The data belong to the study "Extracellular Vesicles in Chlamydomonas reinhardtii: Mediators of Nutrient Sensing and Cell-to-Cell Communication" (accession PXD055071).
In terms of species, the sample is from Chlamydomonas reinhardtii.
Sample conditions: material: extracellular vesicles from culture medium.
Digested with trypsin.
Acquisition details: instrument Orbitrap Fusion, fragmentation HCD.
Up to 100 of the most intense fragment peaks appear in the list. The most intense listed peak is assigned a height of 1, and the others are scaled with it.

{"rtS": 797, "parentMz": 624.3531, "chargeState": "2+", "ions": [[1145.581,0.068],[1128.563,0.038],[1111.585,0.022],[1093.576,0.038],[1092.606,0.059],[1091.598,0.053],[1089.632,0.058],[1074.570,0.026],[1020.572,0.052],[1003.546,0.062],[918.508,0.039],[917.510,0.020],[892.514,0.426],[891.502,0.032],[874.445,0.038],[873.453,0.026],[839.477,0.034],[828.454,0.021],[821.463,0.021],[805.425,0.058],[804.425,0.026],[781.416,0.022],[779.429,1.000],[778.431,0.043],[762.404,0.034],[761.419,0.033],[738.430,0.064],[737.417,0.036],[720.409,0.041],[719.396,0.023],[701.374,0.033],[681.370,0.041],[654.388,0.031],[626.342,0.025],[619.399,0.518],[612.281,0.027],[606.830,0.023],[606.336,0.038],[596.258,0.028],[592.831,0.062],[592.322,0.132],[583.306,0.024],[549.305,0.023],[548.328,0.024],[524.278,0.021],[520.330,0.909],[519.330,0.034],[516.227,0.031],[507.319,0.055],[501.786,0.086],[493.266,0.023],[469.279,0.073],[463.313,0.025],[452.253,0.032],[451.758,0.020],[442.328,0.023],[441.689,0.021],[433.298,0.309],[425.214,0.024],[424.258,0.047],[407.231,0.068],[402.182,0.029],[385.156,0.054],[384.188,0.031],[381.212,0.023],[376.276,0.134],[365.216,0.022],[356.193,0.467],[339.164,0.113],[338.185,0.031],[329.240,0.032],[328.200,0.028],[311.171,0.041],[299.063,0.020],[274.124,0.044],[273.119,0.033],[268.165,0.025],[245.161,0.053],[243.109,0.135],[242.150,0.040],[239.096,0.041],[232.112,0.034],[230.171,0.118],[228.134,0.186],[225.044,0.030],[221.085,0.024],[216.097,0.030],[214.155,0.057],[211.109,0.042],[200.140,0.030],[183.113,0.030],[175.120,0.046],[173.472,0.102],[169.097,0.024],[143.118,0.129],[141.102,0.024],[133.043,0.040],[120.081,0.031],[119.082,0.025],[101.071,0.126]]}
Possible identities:
* LNQLC[+57.0215]VSGK[+229.1629] - 99%
Modified residues: carbamidomethylation on C5 and a TMT 6/10/11-plex tag on K9
Elemental formula: C50[13C]4H95N14[15N]O16S
Matched intensity: 67%
From protein: Pherophorin-C3 protein (CHLRE_06g278162v5, Q3HTK4)
Protein's organism: Chlamydomonas reinhardtii
Neutral mass: 1246.692 Da
Labelled peaks: y(1) (376.276), y(2) (433.298), y(3) (520.330), y(4) (619.399), y(5) (779.429), y(6) (892.514), y(7) (1020.572), b(2) (228.134), b(3) (356.193), b(4) (469.279), y(5)-H2O (761.419), y(5)-NH3 (762.404), y(5)-H2O(2+) (381.212), y(7)-NH3 (1003.546), y(7)-H2O(2+) (501.786), b(2)-NH3 (211.109), b(3)-H2O (338.185), b(3)-NH3 (339.164), b(4)-NH3 (452.253), b(5)-NH3 (612.281), a(2) (200.140), a(3) (328.200), int. QL-CO (214.155), int. QL (242.150), int. NQ (243.109), int. LC[+57.0215] (274.124), int. QLC[+57.0215] (402.182), int. NQLC[+57.0215] (516.227), imm. Q (101.071), imm. C(cam) (133.043), whole tag (230.171)